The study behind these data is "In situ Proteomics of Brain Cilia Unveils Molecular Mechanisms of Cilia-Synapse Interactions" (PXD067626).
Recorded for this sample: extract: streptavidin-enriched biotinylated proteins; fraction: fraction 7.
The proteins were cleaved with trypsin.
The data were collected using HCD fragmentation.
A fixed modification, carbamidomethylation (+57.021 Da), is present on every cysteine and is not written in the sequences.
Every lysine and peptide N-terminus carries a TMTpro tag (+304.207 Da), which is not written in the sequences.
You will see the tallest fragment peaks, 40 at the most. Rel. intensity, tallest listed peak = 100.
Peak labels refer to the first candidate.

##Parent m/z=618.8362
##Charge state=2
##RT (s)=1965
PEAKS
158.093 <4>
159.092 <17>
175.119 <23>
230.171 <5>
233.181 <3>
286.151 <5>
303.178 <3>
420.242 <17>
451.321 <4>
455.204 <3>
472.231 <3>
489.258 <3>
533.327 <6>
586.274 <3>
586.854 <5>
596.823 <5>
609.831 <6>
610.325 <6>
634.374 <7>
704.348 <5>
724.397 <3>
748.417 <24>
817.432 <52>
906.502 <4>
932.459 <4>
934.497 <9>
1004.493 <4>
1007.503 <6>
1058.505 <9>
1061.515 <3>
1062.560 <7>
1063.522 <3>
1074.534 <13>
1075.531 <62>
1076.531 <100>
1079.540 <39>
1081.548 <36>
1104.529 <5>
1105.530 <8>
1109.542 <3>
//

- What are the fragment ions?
  175.119 y1, 303.178 y2, 489.258 y3, 704.348 y5, 817.432 y6, 420.242 b1, 533.327 b2, 634.374 b3, 748.417 b4, 934.497 b5, 1062.560 b6, 158.093 y1-17, 286.151 y2-17, 472.231 y3-17, 586.274 y4-17, 906.502 a5, 609.831 precursor-18^2, 610.325 precursor-17^2, 159.092 immonium W

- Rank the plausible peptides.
  1) DITNWQR, probability 99%

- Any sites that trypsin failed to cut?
  None.

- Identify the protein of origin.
  Pre-mRNA-processing factor 6 (Prpf6, Q91YR7), residues 918 to 924.